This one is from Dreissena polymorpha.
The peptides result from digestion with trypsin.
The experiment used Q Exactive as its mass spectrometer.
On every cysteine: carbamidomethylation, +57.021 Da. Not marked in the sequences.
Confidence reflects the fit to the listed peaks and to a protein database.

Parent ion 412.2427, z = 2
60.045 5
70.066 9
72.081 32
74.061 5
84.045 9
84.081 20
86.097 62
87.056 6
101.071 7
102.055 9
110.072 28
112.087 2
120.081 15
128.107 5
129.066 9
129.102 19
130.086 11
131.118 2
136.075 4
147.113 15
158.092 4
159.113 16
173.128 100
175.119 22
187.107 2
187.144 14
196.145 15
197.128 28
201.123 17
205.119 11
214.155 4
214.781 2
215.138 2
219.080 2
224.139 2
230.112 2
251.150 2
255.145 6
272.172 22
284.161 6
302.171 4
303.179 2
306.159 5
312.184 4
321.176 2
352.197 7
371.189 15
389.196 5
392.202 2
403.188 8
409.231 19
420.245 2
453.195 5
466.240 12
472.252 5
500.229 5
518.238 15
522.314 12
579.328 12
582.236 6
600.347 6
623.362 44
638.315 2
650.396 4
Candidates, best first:
1. SITIHPR (confidence 99%)
Molecular formula: C36H62N12O10; Matched intensity: 57%; Backbone bonds with an ion: 5 of 6; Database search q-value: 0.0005; Source protein: Peptidase S1 domain-containing protein (DPMN_016814, A0A9D4NFA6); Location: 120-126; Neutral mass: 822.471 Da; Order not shown by the fragments: S1-I2
Peak assignments:
173.128 → a2
86.097 → immonium L/I
623.362 → y5
110.072 → immonium H
197.128 → internal-IT-H2O
175.119 → y1
272.172 → y2
409.231 → y3
201.123 → b2
187.144 → internal-IT-CO
522.314 → y4
70.066 → immonium P
352.197 → internal-TIH
255.145 → y2-NH3
284.161 → b3-H2O
60.045 → a1
74.061 → immonium T
312.184 → y5²⁺
302.171 → b3
158.092 → y1-NH3
112.087 → immonium R-NH3
392.202 → y3-NH3
303.179 → y5-H2O²⁺
251.150 → internal-IH
215.138 → internal-IT